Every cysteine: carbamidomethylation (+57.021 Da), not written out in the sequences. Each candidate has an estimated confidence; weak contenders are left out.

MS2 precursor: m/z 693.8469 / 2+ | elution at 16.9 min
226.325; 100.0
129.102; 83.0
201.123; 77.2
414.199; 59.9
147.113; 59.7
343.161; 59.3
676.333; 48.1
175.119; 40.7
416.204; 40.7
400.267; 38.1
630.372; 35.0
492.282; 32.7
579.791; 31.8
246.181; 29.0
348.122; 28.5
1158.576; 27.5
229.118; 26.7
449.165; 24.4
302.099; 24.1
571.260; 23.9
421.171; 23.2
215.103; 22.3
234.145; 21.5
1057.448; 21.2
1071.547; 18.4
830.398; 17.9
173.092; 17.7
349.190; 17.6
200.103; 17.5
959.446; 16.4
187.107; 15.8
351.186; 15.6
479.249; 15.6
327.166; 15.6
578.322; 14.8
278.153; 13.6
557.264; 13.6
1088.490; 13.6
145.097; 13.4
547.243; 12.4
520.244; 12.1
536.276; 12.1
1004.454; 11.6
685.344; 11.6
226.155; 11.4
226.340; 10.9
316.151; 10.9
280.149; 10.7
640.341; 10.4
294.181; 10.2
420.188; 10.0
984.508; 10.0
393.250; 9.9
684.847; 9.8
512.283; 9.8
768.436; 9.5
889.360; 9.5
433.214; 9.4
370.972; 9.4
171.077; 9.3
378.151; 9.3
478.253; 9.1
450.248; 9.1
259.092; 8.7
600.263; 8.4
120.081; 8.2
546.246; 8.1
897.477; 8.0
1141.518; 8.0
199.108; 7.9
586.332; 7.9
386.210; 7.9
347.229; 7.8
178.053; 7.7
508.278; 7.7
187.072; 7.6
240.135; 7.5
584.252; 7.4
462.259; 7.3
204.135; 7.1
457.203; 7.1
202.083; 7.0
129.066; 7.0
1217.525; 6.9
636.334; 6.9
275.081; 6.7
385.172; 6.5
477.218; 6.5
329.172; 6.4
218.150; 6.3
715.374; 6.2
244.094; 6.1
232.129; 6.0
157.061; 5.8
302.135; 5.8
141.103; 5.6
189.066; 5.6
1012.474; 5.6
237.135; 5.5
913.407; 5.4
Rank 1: DLSSSEKQEHVK
Probability: 99%
Chemical formula: C57H95N17O23
Monoisotopic mass: 1385.6787 Da
Precursor mass error: +0.4 ppm
Backbone bonds with an ion: 11 of 11
Assigned peaks: 129.102 -> y1-18, 147.113 -> y1, 201.123 -> a2, 229.118 -> b2, 246.181 -> y2, 316.151 -> b3, 385.172 -> b4-18, 512.283 -> y4, 536.276 -> y9^2, 571.260 -> b10^2, 579.791 -> y10^2, 636.334 -> y11^2, 640.341 -> y5, 684.847 -> precursor-18^2, 685.344 -> precursor-18^2 M+1, 768.436 -> y6, 897.477 -> y7, 984.508 -> y8, 1004.454 -> b9, 1071.547 -> y9, 1141.518 -> b10, 1158.576 -> y10

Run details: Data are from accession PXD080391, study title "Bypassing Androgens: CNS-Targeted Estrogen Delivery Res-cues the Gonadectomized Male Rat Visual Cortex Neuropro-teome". This one is from Rattus norvegicus. Sample conditions: strain: Brown Norway; material: visual cortex. Digested with trypsin. The instrument was Orbitrap Exploris 480.